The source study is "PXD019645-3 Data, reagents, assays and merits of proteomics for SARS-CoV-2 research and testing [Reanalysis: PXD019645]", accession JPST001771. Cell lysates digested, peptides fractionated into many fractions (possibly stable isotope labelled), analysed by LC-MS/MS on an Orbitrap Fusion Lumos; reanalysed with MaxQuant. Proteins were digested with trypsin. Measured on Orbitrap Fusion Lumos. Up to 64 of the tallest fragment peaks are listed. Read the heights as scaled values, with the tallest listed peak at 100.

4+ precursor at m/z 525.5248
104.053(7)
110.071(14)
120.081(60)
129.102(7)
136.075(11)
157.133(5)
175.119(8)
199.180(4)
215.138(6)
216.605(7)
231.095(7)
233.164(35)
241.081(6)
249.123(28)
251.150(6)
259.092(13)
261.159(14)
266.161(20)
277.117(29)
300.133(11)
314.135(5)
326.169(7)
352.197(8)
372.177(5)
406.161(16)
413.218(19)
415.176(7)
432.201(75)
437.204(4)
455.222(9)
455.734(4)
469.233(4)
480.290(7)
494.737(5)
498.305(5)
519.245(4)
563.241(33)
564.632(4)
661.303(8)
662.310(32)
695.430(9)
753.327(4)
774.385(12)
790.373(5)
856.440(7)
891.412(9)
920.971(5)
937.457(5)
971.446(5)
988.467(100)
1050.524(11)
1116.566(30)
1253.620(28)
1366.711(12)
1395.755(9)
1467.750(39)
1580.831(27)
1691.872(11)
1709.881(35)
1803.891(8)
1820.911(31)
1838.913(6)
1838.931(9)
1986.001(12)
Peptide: IFEELTLHKPTQVMPC(cam)R
Confidence: almost certain, 99%
Other candidates: none found
Modifications: carbamidomethylation on C16
Matched intensity: 81%
Backbone bonds with an ion: 15 of 16
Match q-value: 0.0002
Precursor neutral mass: 2098.070 Da
Order taken from the database: P15-C16
Identified fragments:
- 175.119: y1
- 432.201: y3
- 216.605: y3++
- 563.241: y4
- 662.310: y5
- 790.373: y6
- 891.412: y7
- 988.467: y8
- 494.737: y8++
- 1116.566: y9
- 1253.620: y10
- 1366.711: y11
- 1467.750: y12
- 1580.831: y13
- 1709.881: y14
- 1838.931: y15
- 1986.001: y16
- 261.159: b2
- 519.245: b4
- 415.176: y3-NH3
- 437.204: y7-H2O++
- 971.446: y8-NH3
- 1691.872: y14-H2O
- 1820.911: y15-H2O
- 233.164: a2
- 215.138: LT internal
- 241.081: EE-H2O internal
- 249.123: FE-CO internal
- 251.150: LH internal
- 259.092: EE internal
- 266.161: HK internal
- 277.117: FE internal
- 352.197: TLH internal
- 372.177: EEL internal
- 406.161: FEE internal
- 480.290: TLHK internal
- 104.053: imm. M
- 110.071: imm. H
- 120.081: imm. F